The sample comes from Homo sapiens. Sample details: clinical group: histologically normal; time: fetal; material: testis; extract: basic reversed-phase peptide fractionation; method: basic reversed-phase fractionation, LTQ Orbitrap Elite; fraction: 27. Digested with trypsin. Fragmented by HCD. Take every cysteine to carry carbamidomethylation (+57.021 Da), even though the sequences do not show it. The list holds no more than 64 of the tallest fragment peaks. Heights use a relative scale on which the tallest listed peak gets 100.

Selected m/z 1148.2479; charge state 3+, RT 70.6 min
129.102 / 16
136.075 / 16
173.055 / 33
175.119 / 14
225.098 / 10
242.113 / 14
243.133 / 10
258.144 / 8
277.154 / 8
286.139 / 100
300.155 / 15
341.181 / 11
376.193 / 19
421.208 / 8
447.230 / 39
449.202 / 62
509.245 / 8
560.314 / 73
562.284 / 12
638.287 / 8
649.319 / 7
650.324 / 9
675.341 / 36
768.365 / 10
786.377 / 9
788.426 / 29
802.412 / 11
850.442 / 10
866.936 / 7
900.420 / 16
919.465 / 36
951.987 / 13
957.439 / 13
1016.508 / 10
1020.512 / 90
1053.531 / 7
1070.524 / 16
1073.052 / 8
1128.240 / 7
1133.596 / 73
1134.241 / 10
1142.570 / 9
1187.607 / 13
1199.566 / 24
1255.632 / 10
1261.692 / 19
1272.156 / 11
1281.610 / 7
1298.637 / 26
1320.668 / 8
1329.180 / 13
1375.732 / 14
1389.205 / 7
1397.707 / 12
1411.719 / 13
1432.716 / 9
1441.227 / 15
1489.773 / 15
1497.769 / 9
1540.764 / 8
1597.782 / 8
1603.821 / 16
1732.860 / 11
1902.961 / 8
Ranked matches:
1. [Carbamyl]-ELYLSHNGIEVIEGLENNNKLTMLDIASNR [0.99]
Protein match: Protein phosphatase 1 regulatory subunit 7 (PPP1R7, Q15435); Location: 256-285; Organism: Homo sapiens; Precursor neutral mass: 3441.722 Da; Order not shown by the fragments: S28-N29
Marked peaks: 175.12 -> y1, 376.19 -> y3, 447.23 -> y4, 560.31 -> y5, 675.34 -> y6, 788.43 -> y7, 919.47 -> y8, 1020.51 -> y9, 1133.60 -> y10, 1261.69 -> y11, 1375.73 -> y12, 1489.77 -> y13, 1603.82 -> y14, 802.41 -> y14++, 1732.86 -> y15, 866.94 -> y15++, 1902.96 -> y17, 951.99 -> y17++, 1016.51 -> y18++, 1073.05 -> y19++, 1272.16 -> y23++, 1329.18 -> y24++, 1397.71 -> y25++, 1441.23 -> y26++, 1497.77 -> y27++, 173.06 -> b1, 286.14 -> b2, 449.20 -> b3, 562.28 -> b4, 649.32 -> b5, 786.38 -> b6, 900.42 -> b7, 957.44 -> b8, 1070.52 -> b9, 1199.57 -> b10, 1298.64 -> b11, 1411.72 -> b12, 1540.76 -> b13, 1597.78 -> b14, 1320.67 -> y24-NH3++, 1389.21 -> y25-NH3++, 1432.72 -> y26-NH3++, 768.37 -> b6-H2O, 1281.61 -> b11-NH3, 258.14 -> a2, 421.21 -> a3, 1142.57 -> precursor-NH3+++, 225.10 -> internal-SH, 243.13 -> internal-IE, 277.15 -> internal-LY, 300.16 -> internal-GIE, 136.08 -> imm. Y